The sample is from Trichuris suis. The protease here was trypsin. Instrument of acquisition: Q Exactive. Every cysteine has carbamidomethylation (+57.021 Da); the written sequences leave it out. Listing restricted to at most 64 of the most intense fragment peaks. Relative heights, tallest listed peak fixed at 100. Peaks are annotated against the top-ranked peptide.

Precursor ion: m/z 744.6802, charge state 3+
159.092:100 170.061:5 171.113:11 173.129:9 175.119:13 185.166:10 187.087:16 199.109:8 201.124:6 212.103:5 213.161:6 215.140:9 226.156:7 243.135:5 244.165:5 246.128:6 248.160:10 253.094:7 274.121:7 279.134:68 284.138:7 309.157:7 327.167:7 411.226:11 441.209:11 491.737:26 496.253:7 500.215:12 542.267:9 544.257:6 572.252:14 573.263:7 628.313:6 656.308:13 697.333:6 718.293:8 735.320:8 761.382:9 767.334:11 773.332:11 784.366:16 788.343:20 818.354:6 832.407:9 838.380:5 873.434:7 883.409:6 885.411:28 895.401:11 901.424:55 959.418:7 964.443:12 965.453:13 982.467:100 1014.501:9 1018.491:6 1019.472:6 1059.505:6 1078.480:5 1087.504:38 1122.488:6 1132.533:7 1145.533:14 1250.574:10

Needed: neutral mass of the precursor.
Mass (neutral) 2231.019 Da, computed as (m/z − 1.00728) × 3.

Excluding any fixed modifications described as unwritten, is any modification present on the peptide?
None to report.

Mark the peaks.
159.092: imm W | 171.113: internal PT-CO | 199.109: internal PT | 226.156: b2 | 246.128: internal CL-CO | 248.160: y2 | 274.121: internal CL | 284.138: internal PW | 309.157: internal PTQ-H2O | 327.167: internal PTQ | 411.226: y3 | 441.209: internal PTQN | 491.737: y8 2+ | 496.253: b4-NH3 | 500.215: internal PWTD | 542.267: y4 | 544.257: b8 2+ | 572.252: internal PTQNM | 573.263: y9 2+ | 628.313: b5 | 656.308: y5 | 767.334: y6-NH3 | 773.332: internal PWTDCL | 784.366: y6 | 788.343: b6 | 873.434: a7 | 883.409: b7-H2O | 885.411: y7 | 901.424: b7 | 965.453: y8-NH3 | 982.467: y8 | 1059.505: a8 | 1087.504: b8 | 1145.533: y9 | 1250.574: b9

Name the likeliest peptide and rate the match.
KPWTDCLWYPTQNMYTK (99%)

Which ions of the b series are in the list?
b2, b5, b6, b7, b8 and b9.

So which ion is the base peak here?
m/z 982.467 corresponds to y8, i.e. the last 8 residues (PTQNMYTK), charge 1+.